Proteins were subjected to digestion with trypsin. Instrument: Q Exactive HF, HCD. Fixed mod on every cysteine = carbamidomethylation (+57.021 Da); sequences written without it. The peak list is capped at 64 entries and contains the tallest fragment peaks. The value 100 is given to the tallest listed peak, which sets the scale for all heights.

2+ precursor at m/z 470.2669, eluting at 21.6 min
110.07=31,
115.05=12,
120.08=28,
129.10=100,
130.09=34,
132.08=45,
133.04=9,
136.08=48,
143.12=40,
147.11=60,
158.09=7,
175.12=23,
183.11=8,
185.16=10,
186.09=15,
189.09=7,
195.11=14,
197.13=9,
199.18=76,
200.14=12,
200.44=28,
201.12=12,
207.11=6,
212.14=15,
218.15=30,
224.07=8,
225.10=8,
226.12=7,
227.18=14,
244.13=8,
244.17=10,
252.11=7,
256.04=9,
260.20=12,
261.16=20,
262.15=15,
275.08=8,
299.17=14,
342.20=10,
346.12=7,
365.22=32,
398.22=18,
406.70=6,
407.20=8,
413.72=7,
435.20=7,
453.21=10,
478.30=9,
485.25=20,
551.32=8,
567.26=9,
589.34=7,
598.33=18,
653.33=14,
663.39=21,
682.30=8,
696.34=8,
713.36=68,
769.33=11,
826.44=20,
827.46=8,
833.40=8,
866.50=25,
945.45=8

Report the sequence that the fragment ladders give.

Precursor record: m/z 470.2669 | charge 2+ | neutral mass 938.519 Da.

y series, read from the C-terminus, beginning at water plus a proton (19.018):
y1 147.11: +128.09 = K
y2 261.16: +114.05 = N
y3 398.22: +137.06 = H
y4 485.25: +87.03 = S
y5 598.33: +113.08 = L/I
y6 713.36: +115.03 = D
y7 826.44: +113.08 = L/I
Difference between MH+ and the last y ion: 113.09 = L/I

From a start of one proton (1.007), the b ions read from the N-terminal end:
b2 227.18: +226.17 = perhaps L/I + L/I
b3 342.20: +115.02 = D

The sequence assigned to this spectrum is LLDLSHNK, and its computed mass is 938.519 Da. Caveat: nothing in these steps tells L from I.

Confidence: very strong, 99%
Ion assignments: Imm-H 110.07 | y1-H2O 129.10 | y1-NH3 130.09 | y1 147.11 | a2 199.18 | b2 227.18 | y2-NH3 244.13 | y2 261.16 | b3 342.20 | y3 398.22 | y7²⁺ 413.72 | internal DLSH 453.21 | y4 485.25 | y5 598.33 | y6 713.36 | y7 826.44